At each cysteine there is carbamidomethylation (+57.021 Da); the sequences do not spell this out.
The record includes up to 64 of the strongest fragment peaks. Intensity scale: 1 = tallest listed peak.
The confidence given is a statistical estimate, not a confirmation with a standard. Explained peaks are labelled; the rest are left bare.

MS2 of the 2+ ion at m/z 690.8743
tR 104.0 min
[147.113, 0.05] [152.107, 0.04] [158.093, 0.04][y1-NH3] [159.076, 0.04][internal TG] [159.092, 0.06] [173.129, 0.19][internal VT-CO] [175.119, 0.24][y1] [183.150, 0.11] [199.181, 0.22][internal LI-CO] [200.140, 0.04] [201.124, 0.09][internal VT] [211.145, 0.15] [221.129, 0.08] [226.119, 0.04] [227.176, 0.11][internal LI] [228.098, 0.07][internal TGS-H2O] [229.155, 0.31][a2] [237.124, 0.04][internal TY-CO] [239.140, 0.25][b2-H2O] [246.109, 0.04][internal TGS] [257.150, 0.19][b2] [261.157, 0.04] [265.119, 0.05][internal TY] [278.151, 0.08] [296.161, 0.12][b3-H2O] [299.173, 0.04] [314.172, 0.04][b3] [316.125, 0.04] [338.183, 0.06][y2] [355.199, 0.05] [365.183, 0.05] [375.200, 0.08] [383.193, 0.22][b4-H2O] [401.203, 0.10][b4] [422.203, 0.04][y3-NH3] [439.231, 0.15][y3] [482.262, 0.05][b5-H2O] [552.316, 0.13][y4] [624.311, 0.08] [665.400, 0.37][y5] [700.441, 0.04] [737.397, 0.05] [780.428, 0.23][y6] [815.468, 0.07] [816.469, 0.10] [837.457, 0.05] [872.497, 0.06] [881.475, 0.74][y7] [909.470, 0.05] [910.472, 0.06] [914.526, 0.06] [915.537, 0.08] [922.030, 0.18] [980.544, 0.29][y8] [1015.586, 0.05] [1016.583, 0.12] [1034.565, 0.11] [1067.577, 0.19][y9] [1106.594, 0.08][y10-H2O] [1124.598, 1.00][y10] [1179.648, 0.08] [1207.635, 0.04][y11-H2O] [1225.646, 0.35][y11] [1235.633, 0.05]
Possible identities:
  (ac)-LTGSVTDLITYR, probability 0.80

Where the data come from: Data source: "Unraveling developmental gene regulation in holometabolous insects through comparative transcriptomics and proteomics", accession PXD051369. The sample originates from Bombyx mori. Sample conditions: material: whole animal; time: pupa, day 3 post-pupation; stage: pupa. The protein sample was treated with trypsin for digestion. The mass spectrometer used was Orbitrap Exploris 480, with HCD as the fragmentation method.